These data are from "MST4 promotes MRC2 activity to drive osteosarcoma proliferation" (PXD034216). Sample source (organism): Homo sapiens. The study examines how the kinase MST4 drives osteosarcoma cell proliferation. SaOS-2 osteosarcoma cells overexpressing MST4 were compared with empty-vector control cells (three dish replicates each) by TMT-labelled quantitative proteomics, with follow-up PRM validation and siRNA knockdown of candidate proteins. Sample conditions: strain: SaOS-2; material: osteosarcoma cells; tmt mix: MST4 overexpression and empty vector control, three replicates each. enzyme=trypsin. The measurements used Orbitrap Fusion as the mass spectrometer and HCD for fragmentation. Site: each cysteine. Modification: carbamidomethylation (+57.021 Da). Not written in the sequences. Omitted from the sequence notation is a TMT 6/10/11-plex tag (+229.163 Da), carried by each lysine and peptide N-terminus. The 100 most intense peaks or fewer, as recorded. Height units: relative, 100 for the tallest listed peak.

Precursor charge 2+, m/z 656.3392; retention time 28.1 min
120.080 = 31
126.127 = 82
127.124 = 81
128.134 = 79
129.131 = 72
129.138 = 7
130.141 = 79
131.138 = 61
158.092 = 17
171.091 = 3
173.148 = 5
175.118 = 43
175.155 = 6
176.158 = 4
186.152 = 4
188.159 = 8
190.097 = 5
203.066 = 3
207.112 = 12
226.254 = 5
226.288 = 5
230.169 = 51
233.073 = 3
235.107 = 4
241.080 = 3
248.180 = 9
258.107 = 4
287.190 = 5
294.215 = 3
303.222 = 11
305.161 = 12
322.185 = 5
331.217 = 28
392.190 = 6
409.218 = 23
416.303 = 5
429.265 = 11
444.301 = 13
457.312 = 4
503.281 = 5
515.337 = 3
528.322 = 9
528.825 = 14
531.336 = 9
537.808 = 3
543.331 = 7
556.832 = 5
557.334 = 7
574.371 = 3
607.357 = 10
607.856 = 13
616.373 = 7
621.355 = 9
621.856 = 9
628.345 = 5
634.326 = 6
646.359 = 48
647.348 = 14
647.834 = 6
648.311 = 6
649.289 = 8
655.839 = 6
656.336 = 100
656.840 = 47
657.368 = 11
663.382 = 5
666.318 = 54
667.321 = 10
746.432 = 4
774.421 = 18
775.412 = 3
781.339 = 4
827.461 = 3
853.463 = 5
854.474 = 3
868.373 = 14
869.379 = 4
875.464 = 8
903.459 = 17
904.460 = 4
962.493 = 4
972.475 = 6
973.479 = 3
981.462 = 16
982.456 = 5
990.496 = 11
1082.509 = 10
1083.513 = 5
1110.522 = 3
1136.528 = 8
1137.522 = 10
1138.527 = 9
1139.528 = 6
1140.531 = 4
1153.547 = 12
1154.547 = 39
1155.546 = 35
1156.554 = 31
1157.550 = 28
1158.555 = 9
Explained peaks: 175.118: y1, 322.185: y2, 409.218: y3, 666.318: y5, 781.339: y6, 868.373: y7, 981.462: y8, 331.217: b1, 444.301: b2, 531.336: b3, 646.359: b4, 774.421: b5, 903.459: b6, 990.496: b7, 158.092: y1-NH3, 305.161: y2-NH3, 392.190: y3-NH3, 648.311: y5-H2O, 649.289: y5-NH3, 628.345: b4-H2O, 972.475: b7-H2O, 303.222: a1, 416.303: a2, 875.464: a6, 962.493: a7, 656.336: precursor++, 203.066: int(SD), 207.112: int(SF-CO), 235.107: int(SF), 258.107: int(QE), 120.080: imm F, 230.169: whole tag, 126.127: reporter, 127.124: reporter, 128.134: reporter, 129.131: reporter, 129.138: reporter, 130.141: reporter, 131.138: reporter, 656.840: precursor++ M+1, 667.321: y5 M+1, 869.379: y7 M+1, 904.460: b6 M+1, 973.479: b7-H2O M+1
Candidates, best first:
  TISDQESFR | secure
Mods: only the fixed ones
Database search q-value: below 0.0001
Protein match: Unconventional myosin-X (MYO10, Q9HD67)
Protein's organism: Homo sapiens
Measured neutral mass: 1310.664 Da